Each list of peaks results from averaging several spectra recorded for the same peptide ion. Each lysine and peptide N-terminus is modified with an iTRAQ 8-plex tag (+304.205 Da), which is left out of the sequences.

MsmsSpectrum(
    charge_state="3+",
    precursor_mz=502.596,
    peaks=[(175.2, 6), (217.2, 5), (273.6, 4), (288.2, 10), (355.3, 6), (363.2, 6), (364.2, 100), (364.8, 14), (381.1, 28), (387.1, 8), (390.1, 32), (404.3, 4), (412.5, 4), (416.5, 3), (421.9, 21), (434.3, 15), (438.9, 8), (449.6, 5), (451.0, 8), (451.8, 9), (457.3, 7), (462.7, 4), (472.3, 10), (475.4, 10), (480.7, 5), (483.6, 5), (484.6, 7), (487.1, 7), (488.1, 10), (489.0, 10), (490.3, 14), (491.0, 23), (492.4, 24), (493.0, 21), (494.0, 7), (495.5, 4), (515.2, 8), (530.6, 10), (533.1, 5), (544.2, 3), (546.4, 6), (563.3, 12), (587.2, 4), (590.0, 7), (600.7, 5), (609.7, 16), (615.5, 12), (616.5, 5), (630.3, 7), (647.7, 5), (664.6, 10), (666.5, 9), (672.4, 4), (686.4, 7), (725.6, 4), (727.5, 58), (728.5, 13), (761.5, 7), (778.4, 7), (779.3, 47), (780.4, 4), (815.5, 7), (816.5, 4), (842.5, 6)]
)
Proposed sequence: EETDPDNILR, 99%
Modifications: only the fixed ones
Formula: C56[13C]7H104N17[15N]O24
Order taken from the database: D6-I8
Peak identities:
364.2  y6++
727.5  y6
779.3  b4
421.9  y7++
609.7  b8++
434.3  b1
728.5  y6 M+1
563.3  b2
472.3  y8++
288.2  y2
666.5  b9++
438.9  b5++
842.5  y7
175.2  y1
780.4  b4 M+1

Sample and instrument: Sample source (organism): Arabidopsis thaliana. The spectra were recorded with CID fragmentation. Low-resolution MS/MS; allow 0.5 m/z on fragment masses.